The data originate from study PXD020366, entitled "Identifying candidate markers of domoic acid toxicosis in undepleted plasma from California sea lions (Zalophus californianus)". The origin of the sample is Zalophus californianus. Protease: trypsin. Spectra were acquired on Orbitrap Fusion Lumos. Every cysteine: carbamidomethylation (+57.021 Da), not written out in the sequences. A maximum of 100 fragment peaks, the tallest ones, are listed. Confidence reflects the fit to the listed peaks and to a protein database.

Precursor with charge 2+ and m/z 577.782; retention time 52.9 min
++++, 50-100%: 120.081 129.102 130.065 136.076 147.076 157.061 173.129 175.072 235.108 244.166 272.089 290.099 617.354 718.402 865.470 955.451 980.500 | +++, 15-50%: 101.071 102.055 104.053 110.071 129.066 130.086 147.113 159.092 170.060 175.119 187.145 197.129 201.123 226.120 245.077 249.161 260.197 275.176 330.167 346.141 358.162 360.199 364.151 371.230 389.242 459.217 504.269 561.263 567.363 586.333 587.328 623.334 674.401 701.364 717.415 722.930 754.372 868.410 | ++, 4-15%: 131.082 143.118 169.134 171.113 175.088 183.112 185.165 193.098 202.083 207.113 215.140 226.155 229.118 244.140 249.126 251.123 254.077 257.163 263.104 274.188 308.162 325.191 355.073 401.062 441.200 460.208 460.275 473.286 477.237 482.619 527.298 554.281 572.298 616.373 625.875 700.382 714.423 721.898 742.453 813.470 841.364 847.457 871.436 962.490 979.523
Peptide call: SSDFTLN(+0.98)ELK [99%]
Modified residues: deamidation on N7
Chemical formula: C50H79N11O20
Theoretical neutral mass: 1153.5503 Da
Matched intensity: 43%
Backbone bonds with an ion: 8 of 9
Neutral mass: 1153.549 Da
Annotation: 102.055 = imm(E), 120.081 = imm(F), 129.102 = y1-H2O, 130.086 = y1-NH3, 147.076 = a2, 147.113 = y1, 157.061 = b2-H2O, 175.072 = b2, 260.197 = y2, 272.089 = b3-H2O, 290.099 = b3, 330.167 = int TLN(+0.98), 346.141 = int DFT-H2O, 358.162 = int LN(+0.98)E, 364.151 = int DFT, 371.230 = y3-H2O, 389.242 = y3, 477.237 = int DFTL, 504.269 = y4, 617.354 = y5, 700.382 = y6-H2O, 701.364 = y6-NH3, 718.402 = y6, 847.457 = y7-H2O, 865.470 = y7, 962.490 = y8-H2O, 980.500 = y8